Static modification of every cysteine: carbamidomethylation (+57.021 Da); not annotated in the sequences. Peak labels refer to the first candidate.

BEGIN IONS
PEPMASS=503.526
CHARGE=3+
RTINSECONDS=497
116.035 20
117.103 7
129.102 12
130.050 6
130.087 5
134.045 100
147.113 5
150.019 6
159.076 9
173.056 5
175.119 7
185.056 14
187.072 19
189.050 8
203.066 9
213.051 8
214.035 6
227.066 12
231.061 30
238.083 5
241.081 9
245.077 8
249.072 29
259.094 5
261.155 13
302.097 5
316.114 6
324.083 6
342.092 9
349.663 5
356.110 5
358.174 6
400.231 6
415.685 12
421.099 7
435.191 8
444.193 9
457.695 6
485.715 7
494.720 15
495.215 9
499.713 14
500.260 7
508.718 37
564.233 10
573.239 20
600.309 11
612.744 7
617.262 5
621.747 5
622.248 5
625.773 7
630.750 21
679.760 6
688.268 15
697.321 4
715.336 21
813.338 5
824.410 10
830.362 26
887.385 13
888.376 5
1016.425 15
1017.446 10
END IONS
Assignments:
134.045: y1
249.072: y2
400.231: b3
600.309: b5
715.336: b6
358.174: b6 2+
830.362: b7
415.685: b7 2+
887.385: b8
444.193: b8 2+
1016.425: b9
508.718: b9 2+
573.239: b10 2+
630.750: b11 2+
688.268: b12 2+
116.035: y1-H2O
231.061: y2-H2O
697.321: b6-H2O
349.663: b6-NH3 2+
813.338: b7-NH3
435.191: b8-H2O 2+
499.713: b9-H2O 2+
564.233: b10-H2O 2+
621.747: b11-H2O 2+
679.760: b12-NH3 2+
159.076: internal DA-CO
173.056: internal DG
187.072: internal DA
227.066: internal ED-H2O
241.081: internal EE-H2O
245.077: internal ED
259.094: internal EE
302.097: internal DGE
316.114: internal DAE
622.248: b11-H2O 2+ isotope
First choice: KRDAEDDGEEDDD
Confidence in the match: 0.99
Modifications: none; Share of listed intensity explained: 71%; Backbone bonds with an ion: 9 of 12; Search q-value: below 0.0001; Protein match: Acidic leucine-rich nuclear phosphoprotein 32 family member E (Anp32e, P97822); Species: Mus musculus

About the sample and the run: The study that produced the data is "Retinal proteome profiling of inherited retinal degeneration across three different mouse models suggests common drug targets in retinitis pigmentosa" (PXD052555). The biological material was derived from Mus musculus. Conditions of this sample: material: retina; genotype: wild type; health: healthy; time: postnatal day 38; setting: dark rearing to postnatal day 28, then cyclic light rearing for 9 days; sex: female. Digest: trypsin. Measured on Q Exactive (HCD).